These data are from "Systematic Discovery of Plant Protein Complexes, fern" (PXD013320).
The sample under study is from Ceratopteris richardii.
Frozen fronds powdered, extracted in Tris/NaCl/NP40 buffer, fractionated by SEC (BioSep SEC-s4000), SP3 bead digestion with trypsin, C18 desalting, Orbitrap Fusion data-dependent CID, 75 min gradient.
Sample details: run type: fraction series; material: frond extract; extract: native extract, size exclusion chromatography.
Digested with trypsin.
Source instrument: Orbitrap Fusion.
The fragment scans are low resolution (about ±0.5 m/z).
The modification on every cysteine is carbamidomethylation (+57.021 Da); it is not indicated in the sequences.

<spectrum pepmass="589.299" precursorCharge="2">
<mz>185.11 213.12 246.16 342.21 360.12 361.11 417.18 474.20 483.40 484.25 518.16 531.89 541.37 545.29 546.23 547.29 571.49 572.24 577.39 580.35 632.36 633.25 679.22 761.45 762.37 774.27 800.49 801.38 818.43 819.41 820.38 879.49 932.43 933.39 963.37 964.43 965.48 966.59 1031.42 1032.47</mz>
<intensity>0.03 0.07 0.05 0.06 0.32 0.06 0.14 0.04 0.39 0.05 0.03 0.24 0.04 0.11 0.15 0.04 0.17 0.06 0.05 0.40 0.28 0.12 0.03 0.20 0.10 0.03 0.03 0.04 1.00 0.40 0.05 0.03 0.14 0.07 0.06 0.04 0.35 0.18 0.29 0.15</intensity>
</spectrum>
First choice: DPFGESWLVK, 99%
Formula: C56H80N12O16
Theoretical neutral mass: 1176.5815 Da
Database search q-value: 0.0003
Observed mass: 1176.583 Da
Order not fixed by the main ion series: W7-L8
Interpreted peaks: 818.43 (y7); 580.35 (parent-H2O++); 483.40 (y8++); 965.48 (y8); 360.12 (b3); 1031.42 (b9); 632.36 (y5); 531.89 (y9++); 761.45 (y6); 966.59 (y8 iso1); 1032.47 (b9 iso1); 546.23 (b5); 932.43 (b8); 417.18 (b4); 633.25 (b6); 545.29 (y4); 762.37 (y6 iso1); 213.12 (b2); 933.39 (b8 iso1); 361.11 (b3 iso1); 246.16 (y2); 547.29 (b5 iso1); 800.49 (y7-H2O); 518.16 (a5); 185.11 (a2)